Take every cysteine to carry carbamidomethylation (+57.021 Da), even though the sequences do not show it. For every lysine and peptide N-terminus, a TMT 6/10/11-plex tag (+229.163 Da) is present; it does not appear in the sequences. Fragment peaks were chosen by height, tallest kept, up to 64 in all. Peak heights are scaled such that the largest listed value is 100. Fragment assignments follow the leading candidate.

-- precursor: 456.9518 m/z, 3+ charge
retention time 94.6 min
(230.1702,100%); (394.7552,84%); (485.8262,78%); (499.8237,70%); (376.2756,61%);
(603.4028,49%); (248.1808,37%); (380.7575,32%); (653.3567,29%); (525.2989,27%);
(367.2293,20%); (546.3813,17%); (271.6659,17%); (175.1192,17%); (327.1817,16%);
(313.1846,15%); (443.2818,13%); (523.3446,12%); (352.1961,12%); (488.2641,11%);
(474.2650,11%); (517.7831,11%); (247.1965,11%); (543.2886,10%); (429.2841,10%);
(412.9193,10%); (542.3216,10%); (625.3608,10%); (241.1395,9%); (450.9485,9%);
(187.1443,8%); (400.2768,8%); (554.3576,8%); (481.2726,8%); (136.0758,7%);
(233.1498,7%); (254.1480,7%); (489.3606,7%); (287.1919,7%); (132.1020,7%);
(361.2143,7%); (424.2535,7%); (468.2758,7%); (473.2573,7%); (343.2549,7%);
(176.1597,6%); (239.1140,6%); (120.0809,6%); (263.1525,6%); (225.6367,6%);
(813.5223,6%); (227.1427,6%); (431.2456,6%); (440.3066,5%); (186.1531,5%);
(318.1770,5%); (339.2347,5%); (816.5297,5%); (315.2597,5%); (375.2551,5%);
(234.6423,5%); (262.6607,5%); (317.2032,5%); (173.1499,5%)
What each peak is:
y1	376.2756
y2	489.3606
y3	546.3813
y4	603.4028
b1	367.2293
b2	468.2758
b2^2	234.6423
b3	525.2989
b3^2	263.1525
b4	653.3567
b4^2	327.1817
b2-H2O^2	225.6367
b3-H2O^2	254.1480
b4-H2O^2	318.1770
a1	339.2347
a4	625.3608
precursor-H2O^3	450.9485
intact tag	230.1702
Peptide candidates:
1. HTGQIGGLK (prob. 99%)
Calculated monoisotopic mass: 1367.8291 Da
Bonds covered: 8 of 8
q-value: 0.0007
Organism: Homo sapiens
Precursor neutral mass: 1367.834 Da
Order not fixed by the main ion series: none

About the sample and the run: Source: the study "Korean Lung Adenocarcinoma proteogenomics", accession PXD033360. The material is from Homo sapiens. Sample conditions: material: lung tissue; clinical group: never-smoker lung adenocarcinoma without EGFR or ALK alteration; extract: tryptic peptides, high-pH reversed-phase fraction, global proteome; fraction: 9. Proteins were digested with trypsin. Peptides were fragmented with HCD and the spectra were recorded on Q Exactive.